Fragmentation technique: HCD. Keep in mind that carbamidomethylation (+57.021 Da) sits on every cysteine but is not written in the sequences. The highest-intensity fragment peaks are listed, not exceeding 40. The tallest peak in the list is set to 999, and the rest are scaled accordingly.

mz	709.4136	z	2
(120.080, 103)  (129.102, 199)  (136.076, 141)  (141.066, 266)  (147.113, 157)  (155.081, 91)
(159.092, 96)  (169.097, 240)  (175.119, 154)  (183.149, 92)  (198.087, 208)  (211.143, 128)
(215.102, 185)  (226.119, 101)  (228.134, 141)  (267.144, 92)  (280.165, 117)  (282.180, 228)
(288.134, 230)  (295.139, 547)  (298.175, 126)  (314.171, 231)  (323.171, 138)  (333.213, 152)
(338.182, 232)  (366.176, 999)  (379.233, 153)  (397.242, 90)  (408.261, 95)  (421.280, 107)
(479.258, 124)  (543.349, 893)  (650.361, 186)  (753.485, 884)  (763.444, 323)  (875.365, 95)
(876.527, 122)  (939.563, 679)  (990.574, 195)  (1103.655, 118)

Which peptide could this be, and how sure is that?
* [Carbamyl]-PGPALWPLPLSVK | 99%

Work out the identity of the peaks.
147.113: y_1 | 333.213: y_3 | 543.349: y_5 | 753.485: y_7 | 939.563: y_8 | 141.066: b_1 | 198.087: b_2 | 295.139: b_3 | 366.176: b_4 | 479.258: b_5 | 129.102: y_1-H2O | 267.144: a_3 | 338.182: a_4 | 155.081: int(GP) | 169.097: int(PA) | 183.149: int(PL-CO) | 211.143: int(PL) | 226.119: int(GPA) | 280.165: int(PLS-H2O) | 282.180: int(PAL) | 298.175: int(PLS) | 397.242: int(PLSV) | 421.280: int(PLPL) | 159.092: imm(W)

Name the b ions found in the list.
b1, b2, b3, b4 and b5.